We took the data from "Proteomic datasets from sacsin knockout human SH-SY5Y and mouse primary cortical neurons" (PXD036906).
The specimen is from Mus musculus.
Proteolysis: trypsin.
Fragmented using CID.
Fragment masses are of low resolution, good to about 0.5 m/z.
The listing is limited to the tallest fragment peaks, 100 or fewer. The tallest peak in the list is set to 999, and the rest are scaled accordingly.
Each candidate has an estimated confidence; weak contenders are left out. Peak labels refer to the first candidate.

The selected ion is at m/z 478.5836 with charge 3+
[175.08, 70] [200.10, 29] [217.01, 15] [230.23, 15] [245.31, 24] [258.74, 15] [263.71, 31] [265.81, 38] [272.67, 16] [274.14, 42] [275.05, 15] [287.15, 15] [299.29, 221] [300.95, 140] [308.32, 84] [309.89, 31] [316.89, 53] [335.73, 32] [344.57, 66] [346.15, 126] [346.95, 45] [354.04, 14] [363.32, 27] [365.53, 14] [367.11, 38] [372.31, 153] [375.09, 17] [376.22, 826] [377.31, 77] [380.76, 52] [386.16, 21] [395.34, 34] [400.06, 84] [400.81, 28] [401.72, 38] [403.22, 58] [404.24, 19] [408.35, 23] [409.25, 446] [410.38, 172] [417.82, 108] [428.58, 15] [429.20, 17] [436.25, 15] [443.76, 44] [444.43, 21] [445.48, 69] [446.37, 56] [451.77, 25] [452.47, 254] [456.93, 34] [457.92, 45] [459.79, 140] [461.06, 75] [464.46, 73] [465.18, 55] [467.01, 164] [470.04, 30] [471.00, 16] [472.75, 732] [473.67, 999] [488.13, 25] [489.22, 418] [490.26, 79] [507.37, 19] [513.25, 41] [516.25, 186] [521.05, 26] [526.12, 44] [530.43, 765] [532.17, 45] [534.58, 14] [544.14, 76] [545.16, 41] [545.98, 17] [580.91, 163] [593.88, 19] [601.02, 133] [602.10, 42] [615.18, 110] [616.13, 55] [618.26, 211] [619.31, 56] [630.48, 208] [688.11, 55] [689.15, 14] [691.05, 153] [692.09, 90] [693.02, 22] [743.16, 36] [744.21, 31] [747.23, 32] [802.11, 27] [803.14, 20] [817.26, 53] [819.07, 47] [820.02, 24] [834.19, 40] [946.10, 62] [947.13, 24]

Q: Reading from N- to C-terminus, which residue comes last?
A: Arginine, R.

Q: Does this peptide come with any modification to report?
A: Yes, it bears a TMT 6/10/11-plex tag on the N-terminus and carbamidomethylation on C6.

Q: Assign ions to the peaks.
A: 175.08 (y1+), 274.14 (y2+), 403.22 (y3+), 346.15 (y5++), 489.22 (y8++), 615.18 (b4+), 308.32 (b4++), 372.31 (b5++), 452.47 (b6++), 580.91 (b8++), 630.48 (b9++), 516.25 (b7++ or a3+), 472.75 (p-H2O+++), 404.24 (y3+ 13C), 616.13 (b4+ 13C)

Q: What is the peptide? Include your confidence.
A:
* (tmt)-NLSAQC(cam)QEVR	0.99

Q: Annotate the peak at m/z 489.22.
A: Ion: y8++. m/z: 489.22. Corresponds to the last 8 residues (SAQCQEVR), charge 2+.

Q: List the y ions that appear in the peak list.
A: y1, y2, y3, y5 and y8.

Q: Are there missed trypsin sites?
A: Zero missed sites.

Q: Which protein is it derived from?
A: Rho guanine nucleotide exchange factor 7 (Arhgef7, Q9ES28), residues 422 to 431.